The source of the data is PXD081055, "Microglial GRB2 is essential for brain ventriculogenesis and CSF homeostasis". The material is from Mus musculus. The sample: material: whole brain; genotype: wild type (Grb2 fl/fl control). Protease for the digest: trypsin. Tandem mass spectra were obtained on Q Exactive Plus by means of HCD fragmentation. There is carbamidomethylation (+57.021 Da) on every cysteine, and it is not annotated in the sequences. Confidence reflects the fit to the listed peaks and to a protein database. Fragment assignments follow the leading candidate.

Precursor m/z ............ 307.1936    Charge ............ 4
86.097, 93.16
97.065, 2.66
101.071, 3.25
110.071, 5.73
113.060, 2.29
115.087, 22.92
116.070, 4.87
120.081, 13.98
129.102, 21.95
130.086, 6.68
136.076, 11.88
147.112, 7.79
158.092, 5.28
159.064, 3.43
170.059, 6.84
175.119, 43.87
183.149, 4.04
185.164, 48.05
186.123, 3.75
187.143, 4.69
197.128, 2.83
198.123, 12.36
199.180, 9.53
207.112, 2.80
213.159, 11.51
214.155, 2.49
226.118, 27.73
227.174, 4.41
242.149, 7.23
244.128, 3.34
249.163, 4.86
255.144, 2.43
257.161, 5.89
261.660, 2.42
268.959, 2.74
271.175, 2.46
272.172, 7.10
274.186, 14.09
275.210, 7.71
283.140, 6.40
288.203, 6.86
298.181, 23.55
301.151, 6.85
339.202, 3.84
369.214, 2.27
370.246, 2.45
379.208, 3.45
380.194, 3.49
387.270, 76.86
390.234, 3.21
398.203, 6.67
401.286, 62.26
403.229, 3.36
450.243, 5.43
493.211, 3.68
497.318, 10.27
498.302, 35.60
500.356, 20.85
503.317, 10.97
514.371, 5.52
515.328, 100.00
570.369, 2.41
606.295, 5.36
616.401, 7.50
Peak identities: {"147.112": "y1 +K", "275.210": "y2 +K", "390.234": "y3 +D", "503.317": "y4 +L", "616.401": "y5 +L", "186.123": "b2 +GK", "301.151": "b3 +D", "398.203": "b4 +P", "129.102": "y1-18", "130.086": "y1-17", "283.140": "b3-18", "380.194": "b4-18", "86.097": "imm L/I"}
Candidate: GKDPLVLLDKK
Estimated probability: 0.99
Mods: none | Elemental formula: C56H100N14O16 | Intensity explained: 21% | Residues whose order the peaks leave open: G1-K2, L5-V6